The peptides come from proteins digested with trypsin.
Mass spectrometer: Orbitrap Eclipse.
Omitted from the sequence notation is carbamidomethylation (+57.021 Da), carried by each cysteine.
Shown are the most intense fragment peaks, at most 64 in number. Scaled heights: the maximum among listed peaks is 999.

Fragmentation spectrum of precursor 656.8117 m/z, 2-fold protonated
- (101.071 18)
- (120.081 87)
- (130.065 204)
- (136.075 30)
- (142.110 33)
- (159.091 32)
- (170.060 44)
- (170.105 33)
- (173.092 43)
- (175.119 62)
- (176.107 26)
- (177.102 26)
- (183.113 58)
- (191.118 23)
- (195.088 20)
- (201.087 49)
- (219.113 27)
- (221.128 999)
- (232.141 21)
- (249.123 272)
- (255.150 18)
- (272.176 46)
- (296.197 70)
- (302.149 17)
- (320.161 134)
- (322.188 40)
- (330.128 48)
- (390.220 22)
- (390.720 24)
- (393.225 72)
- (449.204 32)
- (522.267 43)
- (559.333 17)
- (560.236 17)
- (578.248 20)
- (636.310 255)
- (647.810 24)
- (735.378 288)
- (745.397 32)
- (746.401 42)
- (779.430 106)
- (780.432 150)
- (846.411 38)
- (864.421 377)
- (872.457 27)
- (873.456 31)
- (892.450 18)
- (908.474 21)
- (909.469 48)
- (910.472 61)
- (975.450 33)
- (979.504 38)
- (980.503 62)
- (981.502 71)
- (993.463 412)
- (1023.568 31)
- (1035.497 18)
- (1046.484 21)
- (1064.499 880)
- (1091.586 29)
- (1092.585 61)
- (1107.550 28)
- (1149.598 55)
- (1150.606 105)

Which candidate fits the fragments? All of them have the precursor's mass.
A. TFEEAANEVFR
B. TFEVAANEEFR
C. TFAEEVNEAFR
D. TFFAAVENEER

C, i.e. TFAEEVNEAFR.

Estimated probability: 0.99
Annotation: imm F = 120.081, int(AE-CO) = 173.092, y1 = 175.119, int(FA-CO) = 191.118, int(AE) = 201.087, int(FA) = 219.113, a2 = 221.128, b2 = 249.123, b3-H2O = 302.149, b3 = 320.161, y2 = 322.188, int(AEE) = 330.128, y3 = 393.225, b4 = 449.204, y4 = 522.267, b5-H2O = 560.236, b5 = 578.248, y5 = 636.310, parent-H2O++ = 647.810, y6 = 735.378, y7-H2O = 846.411, y7 = 864.421, y8-H2O = 975.450, y8 = 993.463, y9-H2O = 1046.484, y9 = 1064.499